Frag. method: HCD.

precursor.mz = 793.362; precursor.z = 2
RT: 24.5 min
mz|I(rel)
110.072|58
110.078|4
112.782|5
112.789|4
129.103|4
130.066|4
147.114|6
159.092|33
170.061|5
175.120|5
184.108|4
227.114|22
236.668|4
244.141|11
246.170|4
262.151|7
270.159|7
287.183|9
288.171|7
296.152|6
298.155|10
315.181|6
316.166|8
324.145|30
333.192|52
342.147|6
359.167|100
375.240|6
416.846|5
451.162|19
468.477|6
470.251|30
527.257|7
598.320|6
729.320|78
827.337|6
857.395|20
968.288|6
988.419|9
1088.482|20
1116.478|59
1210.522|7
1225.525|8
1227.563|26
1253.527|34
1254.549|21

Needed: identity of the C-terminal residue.
Lysine (K)

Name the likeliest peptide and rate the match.
1. SRDPASDQMQHWK, secure

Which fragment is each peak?
imm(H) 110.072
y1-H2O 129.103
y1 147.114
imm(W) 159.092
b2-NH3 227.114
b2 244.141
int HW-CO 296.152
y2-H2O 315.181
y2-NH3 316.166
int HW 324.145
y2 333.192
b3-NH3 342.147
b3 359.167
y3 470.251
b5 527.257
y4 598.320
b7 729.320
y6 857.395
b9 988.419
a10 1088.482
b10 1116.478
y10-NH3 1210.522
y10 1227.563
b11 1253.527

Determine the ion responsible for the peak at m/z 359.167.
Ion b3 is the peak at m/z 359.167: the first 3 residues (SRD), charge 1+.